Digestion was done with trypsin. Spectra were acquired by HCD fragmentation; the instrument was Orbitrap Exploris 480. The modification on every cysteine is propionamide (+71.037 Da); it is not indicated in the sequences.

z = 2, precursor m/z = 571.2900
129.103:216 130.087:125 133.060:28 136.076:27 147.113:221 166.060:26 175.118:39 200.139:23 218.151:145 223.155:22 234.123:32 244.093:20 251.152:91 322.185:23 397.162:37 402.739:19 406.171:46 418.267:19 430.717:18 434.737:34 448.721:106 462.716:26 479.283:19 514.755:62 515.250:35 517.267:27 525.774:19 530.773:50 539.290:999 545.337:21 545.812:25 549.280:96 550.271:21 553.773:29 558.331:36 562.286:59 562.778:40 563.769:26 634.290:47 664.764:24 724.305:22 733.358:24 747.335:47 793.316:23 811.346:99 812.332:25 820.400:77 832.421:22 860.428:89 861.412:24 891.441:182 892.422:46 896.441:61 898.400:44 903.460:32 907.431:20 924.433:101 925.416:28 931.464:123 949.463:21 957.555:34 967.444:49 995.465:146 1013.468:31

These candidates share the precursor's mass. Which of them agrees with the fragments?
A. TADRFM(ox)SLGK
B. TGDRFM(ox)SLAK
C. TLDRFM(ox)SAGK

B, that is, TGDRFM(ox)SLAK. Matched ions (b and y): 2 for A, 10 for B and 2 for C.

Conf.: fairly high, 95%
Assignments:
129.103	y1-H2O
130.087	y1-NH3
147.113	y1
200.139	y2-H2O
218.151	y2
397.162	b7-H2O^2+
402.739	y7-CH4SO^2+
406.171	b7^2+
418.267	y4
434.737	y7^2+
462.716	b8^2+
539.290	precursor-CH4SO^2+
562.286	precursor-H2O^2+
562.778	precursor-NH3^2+
724.305	b6
793.316	b7-H2O
811.346	b7
860.428	b8-CH4SO
924.433	b8
931.464	b9-CH4SO
995.465	b9